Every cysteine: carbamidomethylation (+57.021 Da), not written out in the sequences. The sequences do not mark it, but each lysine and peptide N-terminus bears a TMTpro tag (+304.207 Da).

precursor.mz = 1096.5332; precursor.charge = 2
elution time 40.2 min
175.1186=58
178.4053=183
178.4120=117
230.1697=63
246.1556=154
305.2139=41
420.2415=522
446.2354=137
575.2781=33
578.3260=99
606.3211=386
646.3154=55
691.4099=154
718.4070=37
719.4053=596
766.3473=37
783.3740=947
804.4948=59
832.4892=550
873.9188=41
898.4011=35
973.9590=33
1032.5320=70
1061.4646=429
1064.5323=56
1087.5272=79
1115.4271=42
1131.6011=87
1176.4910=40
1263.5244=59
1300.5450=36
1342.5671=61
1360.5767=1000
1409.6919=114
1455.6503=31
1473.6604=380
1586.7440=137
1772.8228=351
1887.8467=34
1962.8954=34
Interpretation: DWILPSDYDHAEAEAR (99%)
Mods: only the fixed ones | Calculated monoisotopic mass: 2191.0507 Da | Precursor error: +0.5 ppm | Protein match: Calumenin (CALU, O43852) | Protein positions: 256-271 | Precursor neutral mass: 2191.052 Da | Residues the ladder does not order: A13-E14
Fragment annotation:
175.1186=58 y1
178.4053=183 ?
178.4120=117 ?
230.1697=63 ?
246.1556=154 y2
305.2139=41 cleaved tag
420.2415=522 b1
446.2354=137 y4
575.2781=33 y5
578.3260=99 a2
606.3211=386 b2
646.3154=55 y6
691.4099=154 a3
718.4070=37 ?
719.4053=596 b3
766.3473=37 y7-NH3
783.3740=947 y7
804.4948=59 a4
832.4892=550 b4
873.9188=41 b12++
898.4011=35 y8
973.9590=33 b14++
1032.5320=70 ?
1061.4646=429 y9
1064.5323=56 ?
1087.5272=79 parent-H2O++
1115.4271=42 ?
1131.6011=87 b7
1176.4910=40 y10
1263.5244=59 y11
1300.5450=36 ?
1342.5671=61 y12-H2O
1360.5767=1000 y12
1409.6919=114 b9
1455.6503=31 y13-H2O
1473.6604=380 y13
1586.7440=137 y14
1772.8228=351 y15
1887.8467=34 ?
1962.8954=34 ?

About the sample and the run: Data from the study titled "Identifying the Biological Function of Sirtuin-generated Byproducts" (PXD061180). Organism of origin: Homo sapiens. The sample: strain: HCT116; material: cell lysate; extract: soluble fraction after 48-58 °C heat gradient; multiplexed treatments: water control, O-acetyl-ADP-ribose, ADP-ribose, nicotinamide, NAD, AMP (1 mM each). Protease: trypsin. Acquisition details: instrument Orbitrap Fusion Lumos, fragmentation HCD.